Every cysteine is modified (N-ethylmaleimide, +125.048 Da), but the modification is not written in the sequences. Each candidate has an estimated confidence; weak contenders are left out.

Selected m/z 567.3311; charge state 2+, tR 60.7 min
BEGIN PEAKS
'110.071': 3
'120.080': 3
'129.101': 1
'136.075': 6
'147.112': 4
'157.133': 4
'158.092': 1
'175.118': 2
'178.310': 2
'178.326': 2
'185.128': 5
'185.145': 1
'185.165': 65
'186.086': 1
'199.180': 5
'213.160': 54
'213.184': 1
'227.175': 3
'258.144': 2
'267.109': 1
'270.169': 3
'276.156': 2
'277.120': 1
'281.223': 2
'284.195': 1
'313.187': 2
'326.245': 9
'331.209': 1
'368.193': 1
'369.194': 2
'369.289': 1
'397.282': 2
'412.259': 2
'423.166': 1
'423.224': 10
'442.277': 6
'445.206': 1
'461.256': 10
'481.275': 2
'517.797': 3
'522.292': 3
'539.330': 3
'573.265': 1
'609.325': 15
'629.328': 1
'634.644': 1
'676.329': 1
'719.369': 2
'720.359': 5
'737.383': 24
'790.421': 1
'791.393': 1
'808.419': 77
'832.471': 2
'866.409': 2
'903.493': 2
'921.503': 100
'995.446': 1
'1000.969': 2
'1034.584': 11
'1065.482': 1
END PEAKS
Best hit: VLIAQSVFEK (prob. 99%)
Mods: none
Error: -1.4 ppm
Precursor neutral mass: 1132.648 Da
Residues the ladder does not order: none
Assigned peaks: 147.112 [y1], 276.156 [y2], 423.224 [y3], 522.292 [y4], 609.325 [y5], 737.383 [y6], 369.194 [y6^2+], 808.419 [y7], 921.503 [y8], 461.256 [y8^2+], 1034.584 [y9], 517.797 [y9^2+], 213.160 [b2], 326.245 [b3], 397.282 [b4], 129.101 [y1-H2O], 258.144 [y2-H2O], 719.369 [y6-H2O], 720.359 [y6-NH3], 791.393 [y7-NH3], 903.493 [y8-H2O], 185.165 [a2], 369.289 [a4], 157.133 [internal IA-CO], 185.128 [internal IA], 199.180 [internal LI-CO], 227.175 [internal LI], 277.120 [internal FE], 313.187 [internal IAQ], 120.080 [imm F]

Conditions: The study covers Yarrowia lipolytica and Rhodotorula toruloides. Sample conditions: strain: IFO0880; material: cells; method: label-free data-dependent acquisition, Orbitrap Fusion Lumos. Proteolysis was carried out with trypsin. Method used for fragmentation: HCD.